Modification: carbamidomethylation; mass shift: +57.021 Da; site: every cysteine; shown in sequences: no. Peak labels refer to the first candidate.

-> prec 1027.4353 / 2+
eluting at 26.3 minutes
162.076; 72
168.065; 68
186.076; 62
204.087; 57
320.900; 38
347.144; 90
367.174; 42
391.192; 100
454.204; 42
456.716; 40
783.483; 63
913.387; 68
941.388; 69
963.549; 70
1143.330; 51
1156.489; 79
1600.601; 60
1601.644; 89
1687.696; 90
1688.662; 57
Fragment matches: 367.174 = b4; 391.192 = y3; 454.204 = b5; 941.388 = y8; 1156.489 = y10; 1687.696 = y16
Rank 1: ATGHSGGGCISQGQSYDTDR
Assignment confidence: strong
PTMs: only the fixed ones; Elemental formula: C80H124N28O34S; Calculated monoisotopic mass: 2052.8555 Da; Precursor mass error: +0.2 ppm; Matched intensity: 32%; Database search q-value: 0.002; Protein: protein-ribulosamine 3-kinase (LOC113908062, A0A6J2AVY5); Location: 16-35; Species: Zalophus californianus; Neutral mass: 2052.856 Da; Residues the ladder does not order: A1-H4, G6-I10, S11-Q12, G13-D17, T18-R20

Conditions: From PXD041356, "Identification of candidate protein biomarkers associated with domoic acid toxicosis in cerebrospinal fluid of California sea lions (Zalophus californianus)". The sample was prepared from Zalophus californianus. Conditions of this sample: material: cerebrospinal fluid; setting: stranded animals in rehabilitation, collected post-mortem. Digestion of the proteins employed trypsin. Instrument for these spectra: Orbitrap Fusion Lumos.